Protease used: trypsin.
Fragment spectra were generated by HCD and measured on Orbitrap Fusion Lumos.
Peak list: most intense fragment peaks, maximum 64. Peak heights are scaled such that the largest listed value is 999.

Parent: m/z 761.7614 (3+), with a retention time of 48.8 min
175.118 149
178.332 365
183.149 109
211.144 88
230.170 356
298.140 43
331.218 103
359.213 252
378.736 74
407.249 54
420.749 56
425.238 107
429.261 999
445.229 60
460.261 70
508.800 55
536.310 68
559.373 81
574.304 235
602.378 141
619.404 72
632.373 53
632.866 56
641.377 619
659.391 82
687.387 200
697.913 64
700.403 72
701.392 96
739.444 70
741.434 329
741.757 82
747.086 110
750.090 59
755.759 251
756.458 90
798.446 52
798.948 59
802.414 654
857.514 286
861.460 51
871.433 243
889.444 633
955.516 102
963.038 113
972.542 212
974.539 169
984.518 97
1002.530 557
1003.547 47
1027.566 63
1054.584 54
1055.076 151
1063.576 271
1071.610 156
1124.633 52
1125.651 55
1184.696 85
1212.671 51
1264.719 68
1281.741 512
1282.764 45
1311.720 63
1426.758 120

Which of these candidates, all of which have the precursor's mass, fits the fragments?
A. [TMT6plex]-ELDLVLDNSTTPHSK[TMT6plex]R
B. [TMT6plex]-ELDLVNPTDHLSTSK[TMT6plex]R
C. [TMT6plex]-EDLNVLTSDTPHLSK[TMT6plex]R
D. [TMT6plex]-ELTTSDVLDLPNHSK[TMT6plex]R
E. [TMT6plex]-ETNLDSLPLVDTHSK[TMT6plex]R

[TMT6plex]-ETNLDSLPLVDTHSK[TMT6plex]R, listed as E. A count of matched b and y ions gives 8 for A, 6 for B, 5 for C, 7 for D and 27 for E.

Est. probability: 99%
Interpreted peaks:
175.118	y1
183.149	internal-LP-28
211.144	internal-LP
230.170	whole tag
331.218	a1
359.213	b1
378.736	y4(2+)
420.749	y5-17(2+)
425.238	internal-PLVD
429.261	y5(2+)
460.261	b2
536.310	y7(2+)
574.304	b3
602.378	y3-17
619.404	y3
632.373	y9-18(2+)
632.866	y9-17(2+)
641.377	y9(2+)
659.391	a4
687.387	b4
697.913	y10(2+)
739.444	y4-17
741.434	y11(2+)
755.759	precursor-18(3+)
756.458	y4
798.948	y12(2+)
802.414	b5
857.514	y5
871.433	b6-18
889.444	b6
955.516	y6-17
963.038	y15(2+)
972.542	y6
974.539	a7
984.518	b7-18
1002.530	b7
1054.584	y7-17
1055.076	b15(2+)
1071.610	y7
1184.696	y8
1212.671	b9
1264.719	y9-17
1281.741	y9
1311.720	b10
1426.758	b11